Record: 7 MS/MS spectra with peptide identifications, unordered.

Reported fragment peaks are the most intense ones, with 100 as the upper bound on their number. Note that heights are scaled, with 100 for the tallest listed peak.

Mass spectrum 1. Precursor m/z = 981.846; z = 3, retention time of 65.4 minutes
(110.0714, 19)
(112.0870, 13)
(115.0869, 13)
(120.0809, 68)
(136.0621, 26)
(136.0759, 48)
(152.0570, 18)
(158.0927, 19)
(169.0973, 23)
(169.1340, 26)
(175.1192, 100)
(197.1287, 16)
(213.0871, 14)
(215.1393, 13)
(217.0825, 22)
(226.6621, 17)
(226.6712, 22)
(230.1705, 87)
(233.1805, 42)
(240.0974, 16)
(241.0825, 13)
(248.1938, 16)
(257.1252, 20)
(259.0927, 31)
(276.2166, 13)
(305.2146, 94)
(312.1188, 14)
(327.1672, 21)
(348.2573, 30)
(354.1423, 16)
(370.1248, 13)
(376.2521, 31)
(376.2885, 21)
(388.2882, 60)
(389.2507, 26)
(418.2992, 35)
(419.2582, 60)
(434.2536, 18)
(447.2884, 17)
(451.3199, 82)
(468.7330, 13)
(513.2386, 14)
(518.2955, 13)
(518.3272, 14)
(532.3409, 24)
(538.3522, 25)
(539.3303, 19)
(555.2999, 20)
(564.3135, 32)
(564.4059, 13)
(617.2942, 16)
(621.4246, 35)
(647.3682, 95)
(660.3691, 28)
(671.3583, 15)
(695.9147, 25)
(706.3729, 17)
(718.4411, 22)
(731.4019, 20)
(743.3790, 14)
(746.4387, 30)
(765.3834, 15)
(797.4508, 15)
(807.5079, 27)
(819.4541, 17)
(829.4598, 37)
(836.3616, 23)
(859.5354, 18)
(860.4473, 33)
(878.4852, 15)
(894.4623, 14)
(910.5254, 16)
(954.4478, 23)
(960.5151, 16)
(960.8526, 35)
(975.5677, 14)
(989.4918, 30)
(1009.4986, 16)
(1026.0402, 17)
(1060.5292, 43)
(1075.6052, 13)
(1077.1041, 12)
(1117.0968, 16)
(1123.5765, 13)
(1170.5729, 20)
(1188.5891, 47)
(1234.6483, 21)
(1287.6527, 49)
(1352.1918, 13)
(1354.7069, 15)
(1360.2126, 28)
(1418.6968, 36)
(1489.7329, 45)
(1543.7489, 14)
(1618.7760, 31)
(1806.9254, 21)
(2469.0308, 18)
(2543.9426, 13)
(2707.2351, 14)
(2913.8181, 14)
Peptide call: [TMTpro]-NLDVM[Oxidation]K[TMTpro]EAMVQAEEAAAEITR
Probability: 99%
PTMs: a TMTpro tag on the N-terminus, oxidation on M5 and a TMTpro tag on K6
Calculated mass: 2942.5338 Da
Explained intensity: 37%
Backbone bonds with an ion: 18 of 20
Protein: Nucleolar protein 56 (NOP56, O00567)
Position in protein: 417-437
Taxon: Homo sapiens
Matched peaks: 175.1192 -> y1 | 647.3682 -> b3 | 305.2146 -> tag ion | 419.2582 -> b1 | 1287.6527 -> y12 | 1188.5891 -> y11 | 1489.7329 -> y14 | 1060.5292 -> y10 | 1418.6968 -> y13 | 960.8526 -> precursor-CH4SO^3+ isotope | 860.4473 -> y8 | 1618.7760 -> y15 | 746.4387 -> b4 | 989.4918 -> y9 | 660.3691 -> y6 | 389.2507 -> y3 | 532.3409 -> b2 | 718.4411 -> a4 | 731.4019 -> y7 | 1170.5729 -> y11-H2O | 158.0927 -> y1-NH3 | 1026.0402 -> y16^2+ | 960.5151 -> precursor-CH4SO^3+ | 878.4852 -> b10^2+ | 112.0870 -> immonium R-NH3 | 518.2955 -> y4

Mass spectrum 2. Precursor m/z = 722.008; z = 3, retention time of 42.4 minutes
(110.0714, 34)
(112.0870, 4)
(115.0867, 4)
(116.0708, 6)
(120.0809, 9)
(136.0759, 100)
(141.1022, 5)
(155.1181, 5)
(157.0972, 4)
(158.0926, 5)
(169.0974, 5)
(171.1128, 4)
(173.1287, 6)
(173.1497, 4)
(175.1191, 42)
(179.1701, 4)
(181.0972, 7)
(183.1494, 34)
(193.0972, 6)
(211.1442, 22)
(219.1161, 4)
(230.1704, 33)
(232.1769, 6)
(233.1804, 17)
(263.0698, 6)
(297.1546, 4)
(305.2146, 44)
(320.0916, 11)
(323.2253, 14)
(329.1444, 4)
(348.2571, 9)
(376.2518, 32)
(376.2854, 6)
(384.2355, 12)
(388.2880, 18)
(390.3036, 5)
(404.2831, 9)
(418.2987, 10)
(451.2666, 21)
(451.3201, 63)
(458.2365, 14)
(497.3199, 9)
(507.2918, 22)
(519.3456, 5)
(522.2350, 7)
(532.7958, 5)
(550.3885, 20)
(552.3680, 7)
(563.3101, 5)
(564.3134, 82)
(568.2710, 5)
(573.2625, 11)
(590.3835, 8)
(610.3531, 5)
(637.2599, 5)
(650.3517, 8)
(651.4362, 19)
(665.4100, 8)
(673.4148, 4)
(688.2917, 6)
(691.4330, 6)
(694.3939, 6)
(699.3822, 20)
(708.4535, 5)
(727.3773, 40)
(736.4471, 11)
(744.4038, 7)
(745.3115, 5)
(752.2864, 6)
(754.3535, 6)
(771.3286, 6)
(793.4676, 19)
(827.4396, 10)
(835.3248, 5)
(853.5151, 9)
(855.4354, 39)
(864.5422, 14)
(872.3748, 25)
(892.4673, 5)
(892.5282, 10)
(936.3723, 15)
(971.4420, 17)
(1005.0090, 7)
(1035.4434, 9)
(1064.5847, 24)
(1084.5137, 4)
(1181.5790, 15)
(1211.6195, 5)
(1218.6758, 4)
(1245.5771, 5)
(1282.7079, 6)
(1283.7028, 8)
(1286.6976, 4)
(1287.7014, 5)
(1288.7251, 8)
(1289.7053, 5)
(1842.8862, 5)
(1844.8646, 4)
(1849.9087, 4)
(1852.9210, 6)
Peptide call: [TMTpro]-AMGYQPLVTM[Oxidation]DDAM[Oxidation]ER
Probability: 99%
PTMs: a TMTpro tag on the N-terminus, oxidation on M10 and oxidation on M14
Calculated mass: 2162.9971 Da
Explained intensity: 41%
Backbone bonds with an ion: 9 of 15
Protein: Sterol-4-alpha-carboxylate 3-dehydrogenase, decarboxylating (NSDHL, Q15738)
Position in protein: 346-361
Taxon: Homo sapiens
Matched peaks: 136.0759 -> immonium Y | 564.3134 -> b3 | 305.2146 -> tag ion | 175.1191 -> y1 | 727.3773 -> b4 | 855.4354 -> b5 | 376.2518 -> b1 | 507.2918 -> b2 | 699.3822 -> a4 | 936.3723 -> y8-CH4SO | 458.2365 -> y4-CH4SO | 573.2625 -> y5-CH4SO | 827.4396 -> a5 | 348.2571 -> a1 | 1035.4434 -> y9-CH4SO | 522.2350 -> y4 | 688.2917 -> y6-CH4SO | 752.2864 -> y6 | 637.2599 -> y5 | 158.0926 -> y1-NH3 | 1245.5771 -> y11-CH4SO | 835.3248 -> y7-CH4SO | 112.0870 -> immonium R-NH3

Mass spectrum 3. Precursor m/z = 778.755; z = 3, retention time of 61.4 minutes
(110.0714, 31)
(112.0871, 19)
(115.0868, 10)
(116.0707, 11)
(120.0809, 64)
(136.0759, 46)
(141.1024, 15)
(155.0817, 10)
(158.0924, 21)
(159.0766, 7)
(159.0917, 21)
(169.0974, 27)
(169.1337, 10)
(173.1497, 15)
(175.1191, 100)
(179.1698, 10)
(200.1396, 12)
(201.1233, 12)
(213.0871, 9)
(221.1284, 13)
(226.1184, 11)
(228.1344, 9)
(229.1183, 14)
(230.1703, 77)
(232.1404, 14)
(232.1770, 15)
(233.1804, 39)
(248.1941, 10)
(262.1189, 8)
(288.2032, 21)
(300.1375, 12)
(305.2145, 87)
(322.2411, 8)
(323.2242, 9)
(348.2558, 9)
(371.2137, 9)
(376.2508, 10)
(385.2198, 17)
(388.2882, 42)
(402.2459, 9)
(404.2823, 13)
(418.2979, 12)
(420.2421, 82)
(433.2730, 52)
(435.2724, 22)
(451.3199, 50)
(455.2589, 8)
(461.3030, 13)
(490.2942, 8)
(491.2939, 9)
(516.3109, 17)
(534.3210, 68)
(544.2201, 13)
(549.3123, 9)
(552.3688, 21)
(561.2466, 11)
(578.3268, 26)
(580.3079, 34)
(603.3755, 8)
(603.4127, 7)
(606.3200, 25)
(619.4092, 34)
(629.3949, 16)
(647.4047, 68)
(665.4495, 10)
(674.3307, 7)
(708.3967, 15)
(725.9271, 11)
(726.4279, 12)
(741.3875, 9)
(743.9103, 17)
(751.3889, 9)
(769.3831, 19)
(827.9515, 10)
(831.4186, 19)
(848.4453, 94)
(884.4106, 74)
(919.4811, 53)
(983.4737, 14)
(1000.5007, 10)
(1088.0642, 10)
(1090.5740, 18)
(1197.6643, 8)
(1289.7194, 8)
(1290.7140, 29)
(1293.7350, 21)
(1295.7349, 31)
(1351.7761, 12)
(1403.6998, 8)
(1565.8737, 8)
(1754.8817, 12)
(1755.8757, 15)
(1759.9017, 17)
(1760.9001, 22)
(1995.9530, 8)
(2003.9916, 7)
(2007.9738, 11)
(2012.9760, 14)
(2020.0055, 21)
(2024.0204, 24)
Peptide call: [TMTpro]-DWYDVK[TMTpro]APAMFNIR
Probability: 99%
PTMs: a TMTpro tag on the N-terminus and a TMTpro tag on K6
Calculated mass: 2333.2488 Da
Explained intensity: 47%
Backbone bonds with an ion: 13 of 13
Protein: Small ribosomal subunit protein eS1 (RPS3A, P61247)
Position in protein: 29-42
Taxon: Homo sapiens
Matched peaks: 175.1191 -> y1 | 848.4453 -> y7 | 305.2145 -> tag ion | 420.2421 -> b1 | 884.4106 -> b4 | 647.4047 -> int. DVK[TMTpro] | 120.0809 -> immonium F | 919.4811 -> y8 | 136.0759 -> immonium Y | 578.3268 -> a2 | 606.3200 -> b2 | 159.0917 -> immonium W | 288.2032 -> y2 | 158.0924 -> y1-NH3 | 769.3831 -> b3 | 831.4186 -> y7-NH3 | 112.0871 -> immonium R-NH3 | 743.9103 -> b7^2+ | 385.2198 -> y3-NH3 | 708.3967 -> b6^2+ | 983.4737 -> b5 | 726.4279 -> y10^2+ isotope | 1351.7761 -> y9 | 300.1375 -> int. PAM | 725.9271 -> y10^2+ | 561.2466 -> int. PAMFN | 827.9515 -> b9^2+ | 751.3889 -> y6 | 741.3875 -> a3 | 402.2459 -> y3 | 549.3123 -> y4 | 1565.8737 -> y11 | 603.4127 -> int. VK[TMTpro]A | 674.3307 -> int. PAMFNI

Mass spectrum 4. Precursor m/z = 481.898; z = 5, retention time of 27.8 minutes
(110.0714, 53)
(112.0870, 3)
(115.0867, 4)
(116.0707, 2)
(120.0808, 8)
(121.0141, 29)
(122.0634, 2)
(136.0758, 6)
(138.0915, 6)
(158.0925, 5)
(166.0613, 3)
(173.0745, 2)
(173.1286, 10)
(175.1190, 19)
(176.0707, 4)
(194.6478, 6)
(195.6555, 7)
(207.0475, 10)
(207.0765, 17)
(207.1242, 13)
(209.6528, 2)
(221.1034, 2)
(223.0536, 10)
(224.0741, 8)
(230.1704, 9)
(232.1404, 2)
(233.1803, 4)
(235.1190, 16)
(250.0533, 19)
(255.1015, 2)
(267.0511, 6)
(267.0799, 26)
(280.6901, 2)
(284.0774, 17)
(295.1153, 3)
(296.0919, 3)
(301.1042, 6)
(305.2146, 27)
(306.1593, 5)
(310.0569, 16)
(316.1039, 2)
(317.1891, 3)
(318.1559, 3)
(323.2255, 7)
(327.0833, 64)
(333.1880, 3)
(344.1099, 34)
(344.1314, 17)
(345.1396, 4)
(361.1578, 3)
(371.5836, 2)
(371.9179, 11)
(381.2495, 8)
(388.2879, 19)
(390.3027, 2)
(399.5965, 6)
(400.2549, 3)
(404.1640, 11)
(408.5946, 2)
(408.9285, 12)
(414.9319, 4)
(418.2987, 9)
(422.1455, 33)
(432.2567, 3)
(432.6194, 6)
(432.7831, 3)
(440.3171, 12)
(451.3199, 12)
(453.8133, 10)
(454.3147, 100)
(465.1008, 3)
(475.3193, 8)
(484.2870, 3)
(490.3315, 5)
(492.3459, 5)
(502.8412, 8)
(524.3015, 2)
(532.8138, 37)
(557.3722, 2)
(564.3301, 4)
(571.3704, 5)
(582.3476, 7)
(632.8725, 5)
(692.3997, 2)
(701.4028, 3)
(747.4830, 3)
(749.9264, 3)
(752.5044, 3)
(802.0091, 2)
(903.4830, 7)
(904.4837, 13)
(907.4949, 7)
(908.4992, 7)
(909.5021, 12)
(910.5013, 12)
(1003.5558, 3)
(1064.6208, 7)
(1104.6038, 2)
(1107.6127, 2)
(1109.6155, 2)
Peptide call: [TMTpro]-IGK[TMTpro]PHTVPCK[TMTpro]VTGR
Probability: 99%
PTMs: a TMTpro tag on the N-terminus, a TMTpro tag on K3 and a TMTpro tag on K10
Calculated mass: 2404.4558 Da
Explained intensity: 33%
Backbone bonds with an ion: 13 of 13
Protein: Small ribosomal subunit protein uS5 (RPS2, P15880)
Position in protein: 174-187
Taxon: Homo sapiens
Matched peaks: 454.3147 -> b3^2+ | 110.0714 -> immonium H | 532.8138 -> y7^2+ | 305.2146 -> tag ion | 175.1190 -> y1 | 418.2987 -> b1 | 381.2495 -> b5^3+ | 502.8412 -> b4^2+ | 475.3193 -> b2 | 582.3476 -> y8^2+ | 1064.6208 -> y7 | 571.3704 -> b5^2+ | 158.0925 -> y1-NH3 | 632.8725 -> y9^2+ | 414.9319 -> b6^3+ | 333.1880 -> y3 | 749.9264 -> y11^2+ | 432.7831 -> y5^2+ | 432.2567 -> y4 | 701.4028 -> y10^2+ | 112.0870 -> immonium R-NH3 | 484.2870 -> y6^2+ | 524.3015 -> y7-NH3^2+ | 692.3997 -> y10-H2O^2+ | 232.1404 -> y2 | 390.3027 -> a1

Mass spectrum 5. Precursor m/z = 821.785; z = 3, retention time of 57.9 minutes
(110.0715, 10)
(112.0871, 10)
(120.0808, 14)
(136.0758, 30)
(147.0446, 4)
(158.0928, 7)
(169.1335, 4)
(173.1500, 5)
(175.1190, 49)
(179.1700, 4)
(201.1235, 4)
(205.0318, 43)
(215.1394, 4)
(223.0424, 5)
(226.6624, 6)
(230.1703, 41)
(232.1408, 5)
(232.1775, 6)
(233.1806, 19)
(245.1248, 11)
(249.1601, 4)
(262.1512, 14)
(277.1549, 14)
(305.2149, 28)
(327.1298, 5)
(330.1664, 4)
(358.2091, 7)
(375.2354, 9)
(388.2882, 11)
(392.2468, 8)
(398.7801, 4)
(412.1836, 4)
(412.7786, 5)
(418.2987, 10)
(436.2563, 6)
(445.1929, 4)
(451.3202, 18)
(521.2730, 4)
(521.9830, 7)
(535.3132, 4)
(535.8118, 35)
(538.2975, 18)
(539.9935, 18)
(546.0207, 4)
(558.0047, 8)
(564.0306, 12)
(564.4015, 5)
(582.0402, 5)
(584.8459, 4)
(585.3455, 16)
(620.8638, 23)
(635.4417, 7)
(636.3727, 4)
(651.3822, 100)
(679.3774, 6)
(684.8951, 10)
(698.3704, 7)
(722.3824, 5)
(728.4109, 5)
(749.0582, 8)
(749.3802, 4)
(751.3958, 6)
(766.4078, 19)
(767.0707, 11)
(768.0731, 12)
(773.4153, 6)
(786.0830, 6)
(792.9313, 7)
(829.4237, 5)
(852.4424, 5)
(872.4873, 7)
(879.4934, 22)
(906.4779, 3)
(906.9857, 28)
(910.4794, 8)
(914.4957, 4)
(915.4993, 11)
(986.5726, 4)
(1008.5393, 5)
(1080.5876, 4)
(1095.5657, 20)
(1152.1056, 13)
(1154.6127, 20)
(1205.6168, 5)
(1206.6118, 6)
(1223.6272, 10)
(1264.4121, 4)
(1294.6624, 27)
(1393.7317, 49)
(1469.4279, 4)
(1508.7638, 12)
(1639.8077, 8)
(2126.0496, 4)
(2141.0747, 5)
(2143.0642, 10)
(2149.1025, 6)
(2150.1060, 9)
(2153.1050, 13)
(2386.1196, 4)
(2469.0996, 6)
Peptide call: [TMTpro]-SK[TMTpro]MDVAQSELDIYLSR
Probability: 99%
PTMs: a TMTpro tag on the N-terminus and a TMTpro tag on K2
Calculated mass: 2462.3336 Da
Explained intensity: 56%
Backbone bonds with an ion: 15 of 15
Protein: Structural maintenance of chromosomes protein 4 (SMC4, Q9NTJ3)
Position in protein: 497-512
Taxon: Homo sapiens
Matched peaks: 651.3822 -> y5 | 175.1190 -> y1 | 1393.7317 -> y12 | 535.8118 -> b4^2+ | 136.0758 -> immonium Y | 906.9857 -> b11^2+ | 305.2149 -> tag ion | 1294.6624 -> y11 | 620.8638 -> b6^2+ | 879.4934 -> y7 | 1095.5657 -> y9 | 766.4078 -> y6 | 538.2975 -> y4 | 585.3455 -> b5^2+ | 262.1512 -> y2 | 277.1549 -> int. IY | 1508.7638 -> y13 | 245.1248 -> y2-NH3 | 1223.6272 -> y10 | 684.8951 -> b7^2+ | 112.0871 -> immonium R-NH3 | 375.2354 -> y3 | 1639.8077 -> y14 | 392.2468 -> b1 | 158.0928 -> y1-NH3 | 358.2091 -> y3-NH3 | 792.9313 -> b9^2+ | 1206.6118 -> y10-H2O isotope | 679.3774 -> int. K[TMTpro]MD | 728.4109 -> b8^2+ | 1008.5393 -> y8 | 1205.6168 -> y10-H2O | 412.7786 -> b2^2+ | 330.1664 -> int. SEL | 521.2730 -> y4-NH3 | 249.1601 -> int. IY-CO | 201.1235 -> int. LS | 445.1929 -> int. SELD | 749.3802 -> y6-NH3

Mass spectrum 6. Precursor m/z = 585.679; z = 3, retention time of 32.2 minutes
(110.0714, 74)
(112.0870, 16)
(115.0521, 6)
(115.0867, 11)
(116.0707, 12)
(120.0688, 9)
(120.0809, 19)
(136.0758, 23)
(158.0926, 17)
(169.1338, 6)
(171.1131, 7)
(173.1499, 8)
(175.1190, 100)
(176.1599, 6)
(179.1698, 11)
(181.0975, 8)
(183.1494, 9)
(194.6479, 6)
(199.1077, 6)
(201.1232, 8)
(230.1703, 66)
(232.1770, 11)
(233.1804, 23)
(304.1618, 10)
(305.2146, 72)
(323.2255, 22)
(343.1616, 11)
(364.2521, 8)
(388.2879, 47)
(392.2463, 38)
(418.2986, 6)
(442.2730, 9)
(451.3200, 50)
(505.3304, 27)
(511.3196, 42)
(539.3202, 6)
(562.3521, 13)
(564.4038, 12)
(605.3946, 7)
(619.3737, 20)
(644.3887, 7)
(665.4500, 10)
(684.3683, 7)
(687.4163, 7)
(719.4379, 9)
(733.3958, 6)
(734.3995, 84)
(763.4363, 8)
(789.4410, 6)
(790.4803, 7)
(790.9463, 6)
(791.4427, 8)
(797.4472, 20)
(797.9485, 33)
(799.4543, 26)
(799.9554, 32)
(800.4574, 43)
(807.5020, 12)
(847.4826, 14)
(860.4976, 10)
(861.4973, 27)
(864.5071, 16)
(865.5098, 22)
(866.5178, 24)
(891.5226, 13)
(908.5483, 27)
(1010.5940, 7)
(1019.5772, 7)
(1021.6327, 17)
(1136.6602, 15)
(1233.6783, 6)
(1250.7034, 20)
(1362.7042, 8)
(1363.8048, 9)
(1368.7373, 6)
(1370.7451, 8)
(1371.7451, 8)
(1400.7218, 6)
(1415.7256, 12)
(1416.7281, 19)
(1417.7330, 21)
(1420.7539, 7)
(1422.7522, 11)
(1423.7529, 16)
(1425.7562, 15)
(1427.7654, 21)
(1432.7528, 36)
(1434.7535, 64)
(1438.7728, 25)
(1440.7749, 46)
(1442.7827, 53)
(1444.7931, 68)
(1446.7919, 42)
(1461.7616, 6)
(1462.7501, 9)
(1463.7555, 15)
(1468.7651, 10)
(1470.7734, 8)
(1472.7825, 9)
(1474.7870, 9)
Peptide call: [TMTpro]-SLNDITAK[TMTpro]ER
Probability: 99%
PTMs: a TMTpro tag on the N-terminus and a TMTpro tag on K8
Calculated mass: 1754.0183 Da
Explained intensity: 30%
Backbone bonds with an ion: 9 of 9
Protein: ATP synthase peripheral stalk subunit OSCP, mitochondrial (ATP5PO, P48047)
Position in protein: 91-100
Taxon: Homo sapiens
Matched peaks: 175.1190 -> y1 | 734.3995 -> b4 | 305.2146 -> tag ion | 511.3196 -> y6^2+ | 392.2463 -> b1 | 505.3304 -> b2 | 908.5483 -> y5 | 619.3737 -> b3 | 1250.7034 -> y8 | 1021.6327 -> y6 | 158.0926 -> y1-NH3 | 112.0870 -> immonium R-NH3 | 1136.6602 -> y7 | 847.4826 -> b5 | 891.5226 -> y5-NH3 | 807.5020 -> y4 | 343.1616 -> int. LND | 304.1618 -> y2 | 719.4379 -> y3-NH3 | 364.2521 -> a1 | 790.4803 -> y4-NH3 | 1019.5772 -> b7 | 605.3946 -> int. TAK[TMTpro] | 1233.6783 -> y8-NH3

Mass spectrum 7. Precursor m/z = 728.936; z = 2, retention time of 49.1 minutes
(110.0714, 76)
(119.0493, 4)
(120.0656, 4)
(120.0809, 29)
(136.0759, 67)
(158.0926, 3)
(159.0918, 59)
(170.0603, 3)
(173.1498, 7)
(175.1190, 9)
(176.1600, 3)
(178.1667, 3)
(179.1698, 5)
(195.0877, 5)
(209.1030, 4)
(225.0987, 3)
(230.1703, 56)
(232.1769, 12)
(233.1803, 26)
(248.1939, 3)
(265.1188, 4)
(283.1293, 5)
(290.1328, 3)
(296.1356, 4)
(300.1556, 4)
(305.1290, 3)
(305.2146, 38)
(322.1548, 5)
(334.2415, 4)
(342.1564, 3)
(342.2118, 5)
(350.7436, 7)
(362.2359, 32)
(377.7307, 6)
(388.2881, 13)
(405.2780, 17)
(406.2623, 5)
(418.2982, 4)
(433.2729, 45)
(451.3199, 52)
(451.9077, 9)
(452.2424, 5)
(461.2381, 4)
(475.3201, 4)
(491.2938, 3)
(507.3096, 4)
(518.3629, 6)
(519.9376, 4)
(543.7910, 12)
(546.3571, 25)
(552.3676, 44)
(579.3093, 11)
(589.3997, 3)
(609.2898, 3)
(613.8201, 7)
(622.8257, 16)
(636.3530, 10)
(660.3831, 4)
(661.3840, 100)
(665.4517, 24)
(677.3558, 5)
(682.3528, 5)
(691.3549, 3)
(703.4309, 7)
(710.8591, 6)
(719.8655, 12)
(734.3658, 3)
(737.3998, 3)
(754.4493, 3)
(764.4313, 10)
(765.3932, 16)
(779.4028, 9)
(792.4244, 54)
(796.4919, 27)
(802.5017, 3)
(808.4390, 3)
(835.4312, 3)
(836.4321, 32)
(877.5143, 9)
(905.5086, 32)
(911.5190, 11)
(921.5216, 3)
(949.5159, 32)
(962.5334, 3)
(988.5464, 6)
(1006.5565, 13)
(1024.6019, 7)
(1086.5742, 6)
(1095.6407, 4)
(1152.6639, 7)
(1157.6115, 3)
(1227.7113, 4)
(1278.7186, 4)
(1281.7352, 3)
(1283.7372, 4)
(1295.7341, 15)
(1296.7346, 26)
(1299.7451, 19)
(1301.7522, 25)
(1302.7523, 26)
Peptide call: [TMTpro]-GALDMLTK[TMTpro]
Probability: 99%
PTMs: a TMTpro tag on the N-terminus and a TMTpro tag on K8
Calculated mass: 1455.8616 Da
Explained intensity: 40%
Backbone bonds with an ion: 7 of 7
Protein: L-xylulose reductase (DCXR, Q7Z4W1)
Position in protein: 154-161
Taxon: Homo sapiens
Matched peaks: 661.3840 -> b4 | 792.4244 -> b5 | 451.3199 -> y1 | 433.2729 -> b2 | 552.3676 -> y2 | 305.2146 -> tag ion | 905.5086 -> b6 | 362.2359 -> b1 | 796.4919 -> y4 | 546.3571 -> b3 | 665.4517 -> y3 | 405.2780 -> a2 | 1006.5565 -> b7 | 911.5190 -> y5 | 764.4313 -> a5 | 877.5143 -> a6 | 1024.6019 -> y6 | 518.3629 -> a3 | 988.5464 -> b7-H2O | 1095.6407 -> y7 | 334.2415 -> a1 | 300.1556 -> int. ALD

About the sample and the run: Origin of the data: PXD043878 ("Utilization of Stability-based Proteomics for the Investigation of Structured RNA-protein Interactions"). Material from Homo sapiens was analysed. Recorded for this sample: strain: LNCaP; material: nuclear lysate. Digestion protease: trypsin. Precursors were fragmented using HCD; instrument: Orbitrap Exploris 480.